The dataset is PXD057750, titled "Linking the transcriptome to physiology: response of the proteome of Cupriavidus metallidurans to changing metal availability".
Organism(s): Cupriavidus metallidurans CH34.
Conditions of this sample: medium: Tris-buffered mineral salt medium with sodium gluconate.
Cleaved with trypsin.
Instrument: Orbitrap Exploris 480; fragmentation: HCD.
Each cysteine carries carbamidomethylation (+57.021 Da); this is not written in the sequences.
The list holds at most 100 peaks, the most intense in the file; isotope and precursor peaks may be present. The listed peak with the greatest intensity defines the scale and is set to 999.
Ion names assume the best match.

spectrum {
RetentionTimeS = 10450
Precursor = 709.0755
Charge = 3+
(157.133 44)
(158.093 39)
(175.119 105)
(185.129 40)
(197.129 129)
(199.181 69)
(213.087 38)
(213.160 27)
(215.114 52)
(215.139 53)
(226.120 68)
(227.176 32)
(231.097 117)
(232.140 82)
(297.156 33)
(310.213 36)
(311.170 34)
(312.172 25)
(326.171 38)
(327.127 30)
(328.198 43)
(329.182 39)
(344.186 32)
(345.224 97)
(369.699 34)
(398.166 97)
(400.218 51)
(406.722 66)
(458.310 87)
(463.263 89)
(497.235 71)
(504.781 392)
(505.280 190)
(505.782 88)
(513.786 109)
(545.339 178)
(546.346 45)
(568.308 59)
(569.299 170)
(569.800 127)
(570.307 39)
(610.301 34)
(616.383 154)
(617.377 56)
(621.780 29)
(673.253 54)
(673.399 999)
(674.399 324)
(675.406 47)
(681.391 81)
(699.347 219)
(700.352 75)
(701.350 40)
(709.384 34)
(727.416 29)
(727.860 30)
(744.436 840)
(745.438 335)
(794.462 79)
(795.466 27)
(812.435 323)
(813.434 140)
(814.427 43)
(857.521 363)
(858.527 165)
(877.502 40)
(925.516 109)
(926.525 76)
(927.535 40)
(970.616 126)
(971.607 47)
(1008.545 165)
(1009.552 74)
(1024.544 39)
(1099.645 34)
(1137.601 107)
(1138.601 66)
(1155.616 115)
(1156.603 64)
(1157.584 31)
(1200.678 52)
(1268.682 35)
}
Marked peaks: y1 = 175.119, y2 = 232.140, y3 = 345.224, y4 = 458.310, y5 = 545.339, y6 = 616.383, y7 = 673.399, y8 = 744.436, y9 = 857.521, y10 = 970.616, y11 = 1099.645, y12 = 1200.678, b8 = 699.347, b9 = 812.435, b10 = 925.516, b12 = 1155.616, b13 = 1268.682, y1-17 = 158.093, y2-17 = 215.114, y3-17 = 328.198, y8-17 = 727.416, b7-18 = 610.301, b11-18 = 1008.545, b12-18 = 1137.601, internal LA-28 = 157.133, internal LA = 185.129, internal LT-18 = 197.129, internal LL-28 = 199.181, internal TE-18 = 213.087, internal LT = 215.139, internal PGA = 226.120, internal LL = 227.176, internal TE = 231.097, internal PGAA = 297.156, internal GASI = 329.182, y5 13C = 546.346, y7 13C = 674.399, y7 13C2 = 675.406, b8 13C = 700.352, b8 13C2 = 701.350, y8 13C = 745.438, b9 13C = 813.434, y9 13C = 858.527, b10 13C = 926.525, b10 13C2 = 927.535, b11-18 13C = 1009.552, b12-18 13C = 1138.601
Possible peptides:
1. MPGAASLALLTELIAGASIIGR - 99%
PTMs: none; Chemical formula: C94H165N25O28S; Monoisotopic mass: 2124.1977 Da; Error: +3.3 ppm; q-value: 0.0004; Protein: BLUF domain-containing protein (Rmet_3989, Q1LG69); Taxon: Cupriavidus metallidurans